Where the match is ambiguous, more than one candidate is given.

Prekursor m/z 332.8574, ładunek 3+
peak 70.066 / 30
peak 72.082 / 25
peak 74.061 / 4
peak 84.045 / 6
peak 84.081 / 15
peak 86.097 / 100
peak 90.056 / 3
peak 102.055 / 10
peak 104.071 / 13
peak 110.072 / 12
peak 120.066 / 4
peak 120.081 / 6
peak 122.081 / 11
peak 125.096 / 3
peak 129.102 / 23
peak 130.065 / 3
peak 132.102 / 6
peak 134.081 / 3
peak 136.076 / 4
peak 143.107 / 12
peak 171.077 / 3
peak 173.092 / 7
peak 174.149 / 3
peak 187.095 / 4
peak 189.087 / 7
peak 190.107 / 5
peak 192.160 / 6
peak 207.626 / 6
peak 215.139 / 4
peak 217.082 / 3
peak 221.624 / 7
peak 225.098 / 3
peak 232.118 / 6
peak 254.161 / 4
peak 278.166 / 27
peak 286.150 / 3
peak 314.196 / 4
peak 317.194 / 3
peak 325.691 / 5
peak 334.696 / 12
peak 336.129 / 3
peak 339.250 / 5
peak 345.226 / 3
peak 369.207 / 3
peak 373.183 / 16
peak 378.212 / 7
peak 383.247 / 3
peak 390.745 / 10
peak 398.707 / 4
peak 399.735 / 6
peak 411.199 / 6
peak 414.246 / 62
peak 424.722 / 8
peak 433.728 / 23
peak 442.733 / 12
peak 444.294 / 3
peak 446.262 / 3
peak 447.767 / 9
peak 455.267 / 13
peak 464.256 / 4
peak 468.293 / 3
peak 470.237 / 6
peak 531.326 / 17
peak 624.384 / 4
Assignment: SERPLPRAA (confident, 99%)
Intensity explained: 45%
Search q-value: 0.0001
Protein match: Sterol regulatory element-binding protein 1 (SREBF1, P36956)
Neutral mass: 995.550 Da
Order taken from the database: R7-A8
Marked peaks: L/I immonium 86.10 | y_4 414.25 | P immonium 70.07 | b_3 373.18 | y_8^2 455.27 | y_7^2 390.75 | E immonium 102.06 | a_2 189.09 | E-H2O immonium 84.05 | b_4 470.24 | y_4^2 207.63 | int(RP) 254.16 | b_3^2 187.10 | y_6 624.38 | b_2 217.08 | y_8-H2O^2 446.26 | int(ER) 286.15 | y_1 90.06 | y_3 317.19

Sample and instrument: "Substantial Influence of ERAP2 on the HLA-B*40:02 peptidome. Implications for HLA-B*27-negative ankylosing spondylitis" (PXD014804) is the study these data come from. The sample was obtained from Homo sapiens. Experimental condition: strain: HMy2.C1R transfected with HLA-B*40:02; material: B lymphoblastoid cells; extract: HLA class I-bound peptides (W6/32 immunoaffinity, acid elution). No protease digestion was performed before the peptides were measured. Instrument: Q Exactive; fragmentation: HCD.